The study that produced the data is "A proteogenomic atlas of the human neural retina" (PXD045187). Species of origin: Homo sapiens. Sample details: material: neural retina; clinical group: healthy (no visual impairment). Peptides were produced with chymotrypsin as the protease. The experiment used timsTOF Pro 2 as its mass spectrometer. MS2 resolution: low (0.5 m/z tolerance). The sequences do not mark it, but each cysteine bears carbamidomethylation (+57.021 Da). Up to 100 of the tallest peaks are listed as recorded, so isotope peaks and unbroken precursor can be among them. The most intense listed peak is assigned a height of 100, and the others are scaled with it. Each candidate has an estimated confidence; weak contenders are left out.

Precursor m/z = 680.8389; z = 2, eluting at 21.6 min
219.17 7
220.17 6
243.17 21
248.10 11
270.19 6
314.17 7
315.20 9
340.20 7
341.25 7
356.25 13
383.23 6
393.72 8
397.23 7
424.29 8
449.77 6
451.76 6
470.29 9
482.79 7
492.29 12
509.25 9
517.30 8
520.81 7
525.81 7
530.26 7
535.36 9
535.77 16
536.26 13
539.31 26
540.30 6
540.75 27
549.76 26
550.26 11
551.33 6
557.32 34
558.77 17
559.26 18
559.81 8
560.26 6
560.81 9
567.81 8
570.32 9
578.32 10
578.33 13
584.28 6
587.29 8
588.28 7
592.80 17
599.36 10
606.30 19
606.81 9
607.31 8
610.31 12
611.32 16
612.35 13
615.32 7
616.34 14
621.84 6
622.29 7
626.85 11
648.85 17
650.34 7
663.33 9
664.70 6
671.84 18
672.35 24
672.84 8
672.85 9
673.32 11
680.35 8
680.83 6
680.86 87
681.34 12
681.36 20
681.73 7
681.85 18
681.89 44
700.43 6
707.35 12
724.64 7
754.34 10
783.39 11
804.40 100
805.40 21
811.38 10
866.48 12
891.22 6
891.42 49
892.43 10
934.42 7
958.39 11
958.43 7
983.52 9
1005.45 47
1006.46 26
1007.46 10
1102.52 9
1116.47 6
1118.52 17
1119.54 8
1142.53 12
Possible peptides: {"EILNSPEKACSL": 0.99}
Chemical formula: C57H97N15O21S; Monoisotopic mass: 1359.6704 Da; Share of listed intensity explained: 34%; Backbone bonds with an ion: 8 of 11; Residues the ladder does not order: K8-C10, S11-L12
Ion assignments: 219.17: y2+, 578.33: y5+, 707.35: y6+, 804.40: y7+, 891.42: y8+, 1005.45: y9+, 1118.52: y10+, 616.34: y11++, 243.17: b2+, 356.25: b3+, 470.29: b4+, 557.32: b5+, 783.39: b7+, 1142.53: b10+, 539.31: b5-H2O+, 671.84: precursor-H2O++, 805.40: y7+ 13C, 892.43: y8+ 13C, 1006.46: y9+ 13C, 1119.54: y10+ 13C